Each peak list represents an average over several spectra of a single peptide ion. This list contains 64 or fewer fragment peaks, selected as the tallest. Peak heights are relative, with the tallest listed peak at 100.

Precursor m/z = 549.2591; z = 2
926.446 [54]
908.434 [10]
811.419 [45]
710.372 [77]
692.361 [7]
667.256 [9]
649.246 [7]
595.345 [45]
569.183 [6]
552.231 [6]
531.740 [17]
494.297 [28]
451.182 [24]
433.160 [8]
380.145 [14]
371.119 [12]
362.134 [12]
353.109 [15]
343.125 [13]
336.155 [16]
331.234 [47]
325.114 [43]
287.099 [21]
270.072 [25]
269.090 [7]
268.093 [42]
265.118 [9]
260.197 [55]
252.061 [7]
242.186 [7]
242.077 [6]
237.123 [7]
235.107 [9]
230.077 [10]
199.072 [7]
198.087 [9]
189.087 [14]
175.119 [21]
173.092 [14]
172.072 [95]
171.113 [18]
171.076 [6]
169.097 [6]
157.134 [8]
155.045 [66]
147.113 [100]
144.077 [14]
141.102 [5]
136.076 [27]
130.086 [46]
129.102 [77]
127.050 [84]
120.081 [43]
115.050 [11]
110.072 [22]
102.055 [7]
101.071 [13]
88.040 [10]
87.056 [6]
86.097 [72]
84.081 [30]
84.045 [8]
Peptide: GNDTDTYALK
Confidence: near certain, 99%
PTMs: none
Theoretical neutral mass: 1096.5037 Da
Cleavages seen: 8 of 9
Stretches of unproven order: G1-N2
Ion assignments:
ion	m/z
y1	147.113
b2	172.072
y6	710.372
y1-H2O	129.102
L/I immonium	86.097
b2-NH3	155.045
y2	260.197
y8	926.446
y3	331.234
y1-NH3	130.086
y7	811.419
y5	595.345
K-NH3 immonium	84.081
y4	494.297
Y immonium	136.076
b3-NH3	270.072
int. DTYA	451.182
b3	287.099
int. TYA	336.155
int. DTY	380.145
a2	144.077
b4-NH3	371.119
int. DTY-H2O	362.134
int. ND	230.077
D immonium	88.040
y8-H2O	908.434
int. TY	265.118
int. YA	235.107
int. DTDT	433.160
b3-H2O	269.090
int. TY-CO	237.123
y6-H2O	692.361
y2-H2O	242.186
N immonium	87.056

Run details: Sample: Escherichia coli. Fragmentation by HCD.